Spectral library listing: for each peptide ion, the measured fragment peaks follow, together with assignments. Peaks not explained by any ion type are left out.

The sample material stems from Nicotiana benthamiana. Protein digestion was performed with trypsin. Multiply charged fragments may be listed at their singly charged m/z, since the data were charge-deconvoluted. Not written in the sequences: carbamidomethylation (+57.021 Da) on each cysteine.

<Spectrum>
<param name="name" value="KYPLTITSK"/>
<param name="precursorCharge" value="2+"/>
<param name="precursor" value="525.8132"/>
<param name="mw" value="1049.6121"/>
<mz>101.108 129.102 130.086 136.076 147.113 183.149 211.144 234.145 274.155 275.139 292.165 294.181 312.191 335.192 380.234 425.275 448.277 549.324 662.408 741.451 759.461 904.514 922.525</mz>
<intensity>0.029 1.000 0.013 0.074 0.024 0.034 0.029 0.025 0.050 0.048 0.113 0.026 0.042 0.064 0.026 0.018 0.034 0.093 0.043 0.033 0.709 0.011 0.145</intensity>
<ion>"a1" "y1-H2O" "y1-NH3" "immonium Y" "y1" "int. PL-CO" "int. PL" "y2" "b2-H2O" "b2-NH3" "b2" "int. PLT-H2O" "int. PLT" "y3" "y7^2+" "int. PLTI" "y4" "y5" "y6" "y7-H2O" "y7" "b8" "y8"</ion>
</Spectrum>
Probability correct: 0.99

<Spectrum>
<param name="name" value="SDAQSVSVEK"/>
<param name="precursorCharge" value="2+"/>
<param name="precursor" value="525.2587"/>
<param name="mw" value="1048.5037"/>
<mz>101.071 129.102 130.086 147.113 159.076 159.113 175.071 187.071 187.108 200.103 203.066 246.108 256.093 258.145 274.103 276.155 375.223 384.151 402.162 462.256 561.324 630.346 648.357 758.404 759.388 776.415 829.443 830.425 847.452 962.478</mz>
<intensity>0.104 0.177 0.088 0.173 0.055 0.035 0.296 0.045 0.046 0.190 0.694 0.030 0.059 0.118 0.212 0.164 0.078 0.045 0.032 0.355 0.190 0.037 1.000 0.140 0.252 0.268 0.037 0.031 0.396 0.043</intensity>
<ion>"immonium Q" "y1-H2O" "y1-NH3" "y1" "int. DA-CO" "int. SV-CO" "a2" "int. DA" "int. SV" "int. AQ" "b2" "a3" "b3-H2O" "y2-H2O" "b3" "y2" "y3" "b4-H2O" "b4" "y4" "y5" "y6-H2O" "y6" "y7-H2O" "y7-NH3" "y7" "y8-H2O" "y8-NH3" "y8" "y9"</ion>
</Spectrum>
Probability correct: 0.99

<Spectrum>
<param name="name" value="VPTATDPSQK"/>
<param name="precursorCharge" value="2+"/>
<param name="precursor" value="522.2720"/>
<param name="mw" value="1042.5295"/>
<mz>101.071 129.102 130.086 145.097 147.113 155.081 169.134 171.113 173.092 181.097 197.128 199.108 252.134 257.161 258.145 270.145 275.171 295.140 298.176 313.151 341.218 362.203 369.213 389.166 441.246 442.230 459.256 486.220 567.277 574.283 585.288 675.331 746.368 829.405 847.416 926.457 944.469 1043.540</mz>
<intensity>0.051 0.169 0.040 0.040 0.105 0.016 0.220 0.128 0.053 0.034 0.170 0.175 0.053 0.021 0.041 0.050 0.039 0.034 0.046 0.039 0.017 0.040 0.021 0.020 0.082 0.020 1.000 0.345 0.032 0.055 0.152 0.152 0.316 0.064 0.585 0.030 0.463 0.040</intensity>
<ion>"immonium Q" "y1-H2O" "y1-NH3" "int. TA-CO" "y1" "int. TA-H2O" "a2" "int. PT-CO" "int. TA" "int. PT-H2O" "b2" "int. PT" "int. PTA-H2O" "y2-H2O" "y2-NH3" "int. PTA" "y2" "int. PSQ-H2O" "b3" "int. PSQ" "a4" "y3" "b4" "int. TATD" "y4-H2O" "y4-NH3" "y4" "int. PTATD" "b6-H2O" "y5" "b6" "y6" "y7" "y8-H2O" "y8" "y9-H2O" "y9" "parent"</ion>
</Spectrum>
Probability correct: 0.99

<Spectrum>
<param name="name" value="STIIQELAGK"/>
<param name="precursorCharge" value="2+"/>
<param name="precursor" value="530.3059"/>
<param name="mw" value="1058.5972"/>
<mz>101.071 102.055 129.102 130.086 147.113 157.134 161.092 171.077 185.128 186.124 187.144 189.087 197.129 199.181 204.134 215.139 227.175 242.150 258.108 275.171 284.161 302.171 355.234 371.192 388.255 442.230 484.277 499.288 517.298 627.346 628.330 645.357 758.441 871.525</mz>
<intensity>0.051 0.041 0.149 0.040 0.103 0.028 0.325 0.123 0.025 0.046 0.160 0.400 0.024 0.294 0.188 0.057 0.102 0.104 0.051 0.265 0.656 0.165 0.025 0.148 0.147 0.053 0.093 0.032 0.223 0.089 0.278 0.631 1.000 0.408</intensity>
<ion>"immonium Q" "immonium E" "y1-H2O" "y1-NH3" "y1" "int. LA-CO" "a2" "b2-H2O" "int. LA" "y2-H2O" "int. TI-CO" "b2" "int. TI-H2O" "int. II-CO" "y2" "int. TI" "int. II" "int. IQ" "int. QE" "y3" "b3-H2O" "b3" "int. IIQ" "int. IQE" "y4" "int. QELA" "int. IIQE" "y5-H2O" "y5" "y6-H2O" "y6-NH3" "y6" "y7" "y8"</ion>
</Spectrum>
Probability correct: 0.99